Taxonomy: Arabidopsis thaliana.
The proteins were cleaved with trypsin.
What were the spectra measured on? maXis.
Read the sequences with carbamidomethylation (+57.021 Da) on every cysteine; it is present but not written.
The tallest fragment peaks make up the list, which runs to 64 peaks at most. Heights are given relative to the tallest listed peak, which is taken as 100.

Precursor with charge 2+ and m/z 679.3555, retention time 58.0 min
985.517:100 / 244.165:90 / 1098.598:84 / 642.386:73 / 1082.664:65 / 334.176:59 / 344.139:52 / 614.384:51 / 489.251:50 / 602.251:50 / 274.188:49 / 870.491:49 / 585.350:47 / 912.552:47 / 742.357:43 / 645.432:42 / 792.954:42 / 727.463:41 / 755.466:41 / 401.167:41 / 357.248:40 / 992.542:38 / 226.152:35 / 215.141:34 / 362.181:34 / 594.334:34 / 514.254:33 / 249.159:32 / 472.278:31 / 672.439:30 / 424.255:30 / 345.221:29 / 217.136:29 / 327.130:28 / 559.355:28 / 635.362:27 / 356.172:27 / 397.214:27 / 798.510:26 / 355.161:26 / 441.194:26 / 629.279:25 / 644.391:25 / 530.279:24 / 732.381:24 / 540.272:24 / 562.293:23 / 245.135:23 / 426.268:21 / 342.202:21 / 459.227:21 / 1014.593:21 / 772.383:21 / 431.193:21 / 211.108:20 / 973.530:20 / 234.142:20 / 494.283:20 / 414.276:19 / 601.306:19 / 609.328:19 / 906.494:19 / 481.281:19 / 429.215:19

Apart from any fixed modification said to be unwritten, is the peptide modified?
The answer is no.

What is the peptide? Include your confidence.
GAMLDDIGIDLPK
Conf.: 99%

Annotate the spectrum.
985.517 (y9) | 244.165 (y2) | 1098.598 (y10) | 642.386 (y6) | 870.491 (y8) | 585.350 (y5) | 755.466 (y7) | 401.167 (internal DDIG) | 357.248 (y3) | 226.152 (y2-H2O) | 472.278 (y4) | 342.202 (internal IDL) | 431.193 (internal AMLD)